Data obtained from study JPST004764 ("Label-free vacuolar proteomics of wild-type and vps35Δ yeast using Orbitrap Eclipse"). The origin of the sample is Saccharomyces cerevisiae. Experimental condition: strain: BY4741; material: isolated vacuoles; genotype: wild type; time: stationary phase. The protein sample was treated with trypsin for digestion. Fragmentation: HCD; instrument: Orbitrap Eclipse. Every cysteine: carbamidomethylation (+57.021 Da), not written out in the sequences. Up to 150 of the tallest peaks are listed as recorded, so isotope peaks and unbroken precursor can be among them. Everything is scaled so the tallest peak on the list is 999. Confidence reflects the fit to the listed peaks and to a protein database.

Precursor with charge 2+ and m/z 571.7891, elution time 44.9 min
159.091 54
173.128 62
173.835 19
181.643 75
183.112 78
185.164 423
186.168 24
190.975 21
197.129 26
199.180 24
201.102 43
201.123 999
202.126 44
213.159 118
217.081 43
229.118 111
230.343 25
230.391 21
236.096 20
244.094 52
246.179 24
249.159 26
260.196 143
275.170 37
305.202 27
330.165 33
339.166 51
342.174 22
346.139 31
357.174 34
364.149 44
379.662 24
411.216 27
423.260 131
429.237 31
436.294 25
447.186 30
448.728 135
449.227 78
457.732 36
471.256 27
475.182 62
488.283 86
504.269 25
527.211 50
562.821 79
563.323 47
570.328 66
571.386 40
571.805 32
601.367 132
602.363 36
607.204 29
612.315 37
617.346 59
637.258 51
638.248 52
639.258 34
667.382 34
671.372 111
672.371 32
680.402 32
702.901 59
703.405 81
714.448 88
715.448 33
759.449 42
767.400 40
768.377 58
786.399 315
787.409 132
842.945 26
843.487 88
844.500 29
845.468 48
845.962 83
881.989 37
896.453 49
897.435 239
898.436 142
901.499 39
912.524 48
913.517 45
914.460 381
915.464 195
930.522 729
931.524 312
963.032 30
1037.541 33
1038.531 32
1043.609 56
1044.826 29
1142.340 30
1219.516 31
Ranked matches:
1) DLQDTFYIK: 0.99
Chemical formula: C53H79N11O17
Monoisotopic mass: 1141.5655 Da
Precursor error: -1.7 ppm
Backbone bonds with an ion: 5 of 8
Organism: Saccharomyces cerevisiae
Annotation: {"201.123": "a2", "914.460": "y7", "786.399": "y6", "897.435": "y7-17", "915.464": "y7 isotope", "260.196": "y2", "898.436": "y7-17 isotope", "448.728": "y7-18^2", "787.409": "y6 isotope", "423.260": "y3", "229.118": "b2", "671.372": "y5", "449.227": "y7-18^2 isotope", "244.094": "int(QD)", "339.166": "b3-18", "527.211": "int(DTFY)", "896.453": "y7-18", "364.149": "int(DTF)", "202.126": "a2 isotope", "217.081": "int(DT)", "457.732": "y7^2", "357.174": "b3", "672.371": "y5 isotope", "346.139": "int(DTF-18)"}
Apparently also in the isolation window: VISEILNNIK, 2+, precursor 571.84. Ions: b2 213.159, y4 488.283, y5 601.367, y6 714.448, y7 843.487, y8 930.522, y9 1043.609